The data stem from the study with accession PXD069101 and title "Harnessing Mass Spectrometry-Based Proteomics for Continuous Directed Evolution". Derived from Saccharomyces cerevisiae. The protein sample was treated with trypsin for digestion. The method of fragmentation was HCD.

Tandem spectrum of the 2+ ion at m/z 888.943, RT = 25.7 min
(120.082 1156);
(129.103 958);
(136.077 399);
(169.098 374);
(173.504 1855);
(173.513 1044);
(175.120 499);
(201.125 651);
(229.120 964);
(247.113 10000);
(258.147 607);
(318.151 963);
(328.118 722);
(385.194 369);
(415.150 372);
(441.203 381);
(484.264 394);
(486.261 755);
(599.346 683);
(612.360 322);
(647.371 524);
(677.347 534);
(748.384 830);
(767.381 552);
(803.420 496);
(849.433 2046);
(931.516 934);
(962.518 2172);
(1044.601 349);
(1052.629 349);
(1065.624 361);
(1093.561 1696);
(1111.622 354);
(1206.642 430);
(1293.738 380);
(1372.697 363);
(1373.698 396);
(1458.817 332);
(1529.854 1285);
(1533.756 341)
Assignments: 962.52 [y9], 849.43 [y8], 1093.56 [y10], 129.10 [a2], 748.38 [y7], 328.12 [internal PDD], 767.38 [y14++], 677.35 [y6], 175.12 [y1], 1206.64 [y11], 441.20 [internal PDDL], 415.15 [internal SPDD], 1533.76 [y14]
Putative IDs:
1) GVSPDDLMLTAC(+57.02)LAASR [high]
Modifications: carbamidomethylation on C12 | Molecular formula: C73H125N21O26S2 | Calculated monoisotopic mass: 1775.8546 Da | Explained intensity: 30% | Bond coverage: 8 of 16 | Termini: one end was not made by the enzyme | Residues the ladder does not order: G1-S3, P4-D6, C12-S16